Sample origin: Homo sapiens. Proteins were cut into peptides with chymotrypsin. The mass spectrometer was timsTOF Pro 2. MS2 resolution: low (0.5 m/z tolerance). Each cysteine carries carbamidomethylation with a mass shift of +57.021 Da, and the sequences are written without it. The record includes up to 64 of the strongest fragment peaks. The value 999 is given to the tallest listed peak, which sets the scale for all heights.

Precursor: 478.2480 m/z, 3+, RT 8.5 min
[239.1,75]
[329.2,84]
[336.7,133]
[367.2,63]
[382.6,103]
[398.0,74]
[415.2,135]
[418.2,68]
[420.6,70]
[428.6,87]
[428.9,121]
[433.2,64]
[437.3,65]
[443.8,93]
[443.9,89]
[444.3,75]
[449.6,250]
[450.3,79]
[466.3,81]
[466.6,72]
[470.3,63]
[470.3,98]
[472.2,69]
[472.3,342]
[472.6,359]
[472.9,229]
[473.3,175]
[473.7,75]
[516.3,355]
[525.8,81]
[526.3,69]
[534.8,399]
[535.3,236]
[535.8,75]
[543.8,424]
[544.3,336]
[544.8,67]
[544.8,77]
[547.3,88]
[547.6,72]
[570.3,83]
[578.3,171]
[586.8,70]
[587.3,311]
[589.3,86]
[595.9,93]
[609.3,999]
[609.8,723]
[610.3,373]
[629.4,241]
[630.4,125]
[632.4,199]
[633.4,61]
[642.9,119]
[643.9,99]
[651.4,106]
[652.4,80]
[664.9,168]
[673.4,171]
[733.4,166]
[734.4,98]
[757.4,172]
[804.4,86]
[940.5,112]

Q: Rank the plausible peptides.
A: {"SKMAEEKLTHKM": "99%"}

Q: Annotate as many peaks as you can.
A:
y3 415.2
y4 516.3
y5 629.4
y6 757.4
y7++ 443.8
y9++ 543.8
y10++ 609.3
y11++ 673.4
y11+++ 449.6
b4 418.2
b5 547.3
b7 804.4
b10++ 578.3
b11+++ 428.9
b3-H2O 329.2
b8-H2O++ 450.3
p-H2O+++ 472.6
y5 isotope 630.4

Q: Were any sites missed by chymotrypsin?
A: The peptide has 1, after L8.

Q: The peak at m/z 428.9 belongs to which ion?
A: m/z 428.9 represents b11+++, namely the first 11 residues (SKMAEEKLTHK), charge 3+.

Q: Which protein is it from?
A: Stathmin (STMN1, P16949), residues 94 to 105.

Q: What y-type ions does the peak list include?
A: y3, y4, y5, y6, y7, y9, y10 and y11.